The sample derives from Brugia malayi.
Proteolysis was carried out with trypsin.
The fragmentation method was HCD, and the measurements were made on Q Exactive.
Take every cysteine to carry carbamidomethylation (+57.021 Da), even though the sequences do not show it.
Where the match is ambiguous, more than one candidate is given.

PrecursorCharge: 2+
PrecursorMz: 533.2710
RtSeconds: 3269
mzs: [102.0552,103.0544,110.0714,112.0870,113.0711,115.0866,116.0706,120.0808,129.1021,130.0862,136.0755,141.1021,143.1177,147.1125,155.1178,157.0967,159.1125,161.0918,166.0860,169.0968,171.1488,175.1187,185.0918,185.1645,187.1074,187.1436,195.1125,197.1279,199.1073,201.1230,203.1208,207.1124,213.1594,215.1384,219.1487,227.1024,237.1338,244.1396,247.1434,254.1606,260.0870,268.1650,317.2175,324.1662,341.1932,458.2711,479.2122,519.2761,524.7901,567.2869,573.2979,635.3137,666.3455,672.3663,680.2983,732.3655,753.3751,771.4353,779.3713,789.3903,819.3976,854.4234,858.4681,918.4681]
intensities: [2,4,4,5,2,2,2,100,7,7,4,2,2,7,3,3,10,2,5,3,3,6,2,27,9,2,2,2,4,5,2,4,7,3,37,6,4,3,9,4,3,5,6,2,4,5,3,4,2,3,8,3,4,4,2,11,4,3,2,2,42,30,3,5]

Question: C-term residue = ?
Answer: Phenylalanine, written F.

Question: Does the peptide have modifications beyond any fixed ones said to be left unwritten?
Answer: None to report.

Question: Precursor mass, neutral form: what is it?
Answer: By the relation M = (m/z − 1.00728) × 2, M is 1064.527 Da.

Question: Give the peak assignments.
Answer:
| m/z | ion |
|---|---|
| 102.0552 | imm. E |
| 112.0870 | imm. R-NH3 |
| 120.0808 | imm. F |
| 157.0967 | SP-CO internal |
| 159.1125 | VS-CO internal |
| 166.0860 | y1+ |
| 169.0968 | VS-H2O internal |
| 185.0918 | SP internal |
| 187.1074 | VS internal |
| 199.1073 | PE-CO internal |
| 219.1487 | a2+ |
| 227.1024 | PE internal |
| 247.1434 | b2+ |
| 254.1606 | PR internal |
| 341.1932 | SPR internal |
| 479.2122 | y4+ |
| 567.2869 | PRPES internal |
| 635.3137 | y5+ |
| 732.3655 | y6+ |
| 819.3976 | y7+ |
| 918.4681 | y8+ |

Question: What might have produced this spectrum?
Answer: FVSPRPESF (confidence 99%)

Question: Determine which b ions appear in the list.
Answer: b2.

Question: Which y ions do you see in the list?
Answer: y1, y4, y5, y6, y7 and y8.